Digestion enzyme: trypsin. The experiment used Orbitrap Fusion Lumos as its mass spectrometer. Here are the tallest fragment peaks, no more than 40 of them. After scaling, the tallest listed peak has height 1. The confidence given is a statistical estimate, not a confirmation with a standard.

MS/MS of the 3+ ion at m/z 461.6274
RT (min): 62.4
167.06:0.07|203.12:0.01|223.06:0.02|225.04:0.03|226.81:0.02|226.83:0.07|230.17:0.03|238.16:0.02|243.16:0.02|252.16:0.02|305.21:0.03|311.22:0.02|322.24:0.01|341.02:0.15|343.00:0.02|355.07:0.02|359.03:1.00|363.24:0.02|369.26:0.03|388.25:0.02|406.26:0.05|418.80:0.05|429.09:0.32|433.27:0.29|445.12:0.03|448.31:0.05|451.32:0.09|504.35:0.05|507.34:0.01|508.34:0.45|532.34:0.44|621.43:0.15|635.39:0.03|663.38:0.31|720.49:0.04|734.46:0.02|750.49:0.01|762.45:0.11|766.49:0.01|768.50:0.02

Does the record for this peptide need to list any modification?
Yes, this peptide carries a TMTpro tag on the N-terminus and a TMTpro tag on K7.

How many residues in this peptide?
Number of residues: 7.

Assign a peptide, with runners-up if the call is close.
{"[+304.2071]-QVMVIGK[+304.2071]": "secure"}

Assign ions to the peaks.
508.34 y2+ | 532.34 b2+ | 663.38 b3+ | 433.27 b1+ | 621.43 y3+ | 762.45 b4+ | 451.32 y1+ | 504.35 a2+ | 720.49 y4+ | 635.39 a3+ | 305.21 tag ion | 734.46 a4+ | 311.22 y3++

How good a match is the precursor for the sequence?
Compared with the calculated m/z (461.6277), the error amounts to -0.6 ppm.

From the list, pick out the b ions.
b1, b2, b3 and b4.

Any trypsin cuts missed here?
No missed cleavages.

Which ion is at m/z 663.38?
Identity of m/z 663.38: b3+ - the first 3 residues (QVM), charge 1+.